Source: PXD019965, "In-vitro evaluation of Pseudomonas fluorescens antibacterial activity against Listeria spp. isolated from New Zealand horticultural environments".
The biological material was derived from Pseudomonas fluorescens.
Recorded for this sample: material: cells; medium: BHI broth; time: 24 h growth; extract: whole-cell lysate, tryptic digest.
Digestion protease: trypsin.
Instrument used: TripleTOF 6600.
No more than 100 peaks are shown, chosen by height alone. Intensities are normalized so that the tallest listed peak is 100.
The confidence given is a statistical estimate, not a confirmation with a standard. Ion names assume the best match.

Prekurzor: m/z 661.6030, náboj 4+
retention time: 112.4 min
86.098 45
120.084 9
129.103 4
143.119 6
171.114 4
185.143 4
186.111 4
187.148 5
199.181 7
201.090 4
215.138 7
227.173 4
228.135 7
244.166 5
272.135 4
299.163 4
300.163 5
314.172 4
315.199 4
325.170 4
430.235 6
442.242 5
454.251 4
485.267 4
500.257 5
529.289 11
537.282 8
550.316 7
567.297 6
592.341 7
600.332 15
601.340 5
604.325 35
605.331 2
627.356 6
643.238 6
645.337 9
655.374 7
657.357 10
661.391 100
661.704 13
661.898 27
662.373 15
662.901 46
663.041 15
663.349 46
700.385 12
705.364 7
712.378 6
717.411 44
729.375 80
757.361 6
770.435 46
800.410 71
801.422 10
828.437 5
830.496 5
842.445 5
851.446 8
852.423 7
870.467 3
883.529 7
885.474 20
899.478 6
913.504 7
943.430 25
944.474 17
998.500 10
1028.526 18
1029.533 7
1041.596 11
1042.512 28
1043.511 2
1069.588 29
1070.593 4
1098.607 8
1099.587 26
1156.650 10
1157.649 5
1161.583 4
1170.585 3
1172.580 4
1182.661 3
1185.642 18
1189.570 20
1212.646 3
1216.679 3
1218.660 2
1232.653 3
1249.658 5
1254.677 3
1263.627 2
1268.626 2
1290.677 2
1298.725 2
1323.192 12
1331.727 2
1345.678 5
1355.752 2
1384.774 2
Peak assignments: 604.325 y6, 717.411 y7 +L, 830.496 y8 +L, 1041.596 y10 +PN, 1098.607 y11 +G, 1185.642 y12 +S, 1298.725 y13 +L, 1355.752 y14 +G, 215.138 b2 +TL, 757.361 b8, 943.430 b10 +AD, 1042.512 b11 +V, 1189.570 b12 +F, 1345.678 b14 +VG, 129.103 y1-H2O, 700.385 y7-NH3, 899.478 y18-H2O++, 1170.585 y24-H2O++, 729.375 a8, 657.357 prec-NH3++++, 86.098 imm. L/I, 120.084 imm. F, 605.331 y6 isotope, 1043.511 b11 isotope
Leading candidate: TLADALDGADVFVGLSGPNLLSAEGLK, 95%
Mods: none
Formula: C117H191N29O40
Calculated mass: 2642.3803 Da
Bond coverage: 13 of 26
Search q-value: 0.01
Measured neutral mass: 2642.383 Da